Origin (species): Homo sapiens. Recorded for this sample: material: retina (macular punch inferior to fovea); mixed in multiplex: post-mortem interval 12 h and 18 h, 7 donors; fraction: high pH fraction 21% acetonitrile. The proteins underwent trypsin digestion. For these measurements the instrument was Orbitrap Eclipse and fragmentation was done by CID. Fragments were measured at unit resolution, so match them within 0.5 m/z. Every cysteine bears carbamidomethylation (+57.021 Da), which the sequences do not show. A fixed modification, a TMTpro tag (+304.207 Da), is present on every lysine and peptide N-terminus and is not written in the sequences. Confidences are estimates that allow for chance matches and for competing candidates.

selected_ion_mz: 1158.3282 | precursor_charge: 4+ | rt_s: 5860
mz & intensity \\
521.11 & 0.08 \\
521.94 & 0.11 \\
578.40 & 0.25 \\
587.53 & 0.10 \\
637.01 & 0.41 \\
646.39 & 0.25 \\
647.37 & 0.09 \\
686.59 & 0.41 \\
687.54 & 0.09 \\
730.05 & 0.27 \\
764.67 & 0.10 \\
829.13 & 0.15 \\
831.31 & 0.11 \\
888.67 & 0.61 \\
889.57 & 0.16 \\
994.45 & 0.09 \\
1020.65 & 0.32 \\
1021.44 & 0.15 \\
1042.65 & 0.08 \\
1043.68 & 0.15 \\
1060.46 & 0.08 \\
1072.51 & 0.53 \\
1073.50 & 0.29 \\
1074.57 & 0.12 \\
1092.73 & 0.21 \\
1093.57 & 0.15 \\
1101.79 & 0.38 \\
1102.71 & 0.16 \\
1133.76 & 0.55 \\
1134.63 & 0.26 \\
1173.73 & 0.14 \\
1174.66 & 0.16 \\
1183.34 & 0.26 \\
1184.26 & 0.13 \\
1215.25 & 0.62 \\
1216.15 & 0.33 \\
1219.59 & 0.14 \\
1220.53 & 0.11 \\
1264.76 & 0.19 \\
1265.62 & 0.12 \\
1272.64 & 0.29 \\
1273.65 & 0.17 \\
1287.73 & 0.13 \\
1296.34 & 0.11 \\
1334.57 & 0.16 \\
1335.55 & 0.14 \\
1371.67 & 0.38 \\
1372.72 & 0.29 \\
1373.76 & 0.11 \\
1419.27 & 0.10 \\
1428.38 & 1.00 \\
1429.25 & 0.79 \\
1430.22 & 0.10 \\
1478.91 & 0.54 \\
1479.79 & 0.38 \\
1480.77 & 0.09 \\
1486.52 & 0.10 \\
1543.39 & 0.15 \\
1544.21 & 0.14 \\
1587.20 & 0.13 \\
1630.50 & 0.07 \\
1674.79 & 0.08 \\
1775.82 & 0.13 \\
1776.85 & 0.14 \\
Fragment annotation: b9++ at 637.01, b3 at 646.39, b3 isotope at 647.37, b10++ at 686.59, b11++ at 730.05, b14++ at 888.67, y19++ at 1020.65, b7-H2O at 1042.65, b7 at 1060.46, y10 at 1072.51, y10 isotope at 1073.50, b18++ at 1101.79, y21++ at 1133.76, b8 at 1173.73, y22++ at 1215.25, y11 at 1219.59, y11 isotope at 1220.53, y23++ at 1264.76, b9 at 1272.64, b9 isotope at 1273.65, b21++ at 1296.34, y12 at 1334.57, y12 isotope at 1335.55, b10 at 1371.67, b10 isotope at 1372.72, y26-H2O++ at 1419.27, y26++ at 1428.38, y27++ at 1478.91, y28++ at 1543.39, y29++ at 1587.20, y30++ at 1630.50, b13 at 1674.79, b14 at 1775.82, b14 isotope at 1776.85
Best hit: VLEPSETLVVSSETPTEVYPEPSTSTTMDFPESSAIEALR
Assignment confidence: 90%
Next best: none in contention
Modified residues: only the fixed ones; Theoretical neutral mass: 4629.2744 Da; Precursor mass error: +2.0 ppm; Bond coverage: 16 of 39; Organism: Homo sapiens; Measured neutral mass: 4629.284 Da; Stretches of unproven order: V1-E3, P4-T7, P15-E17, P20-E21, P22-M28, P31-R40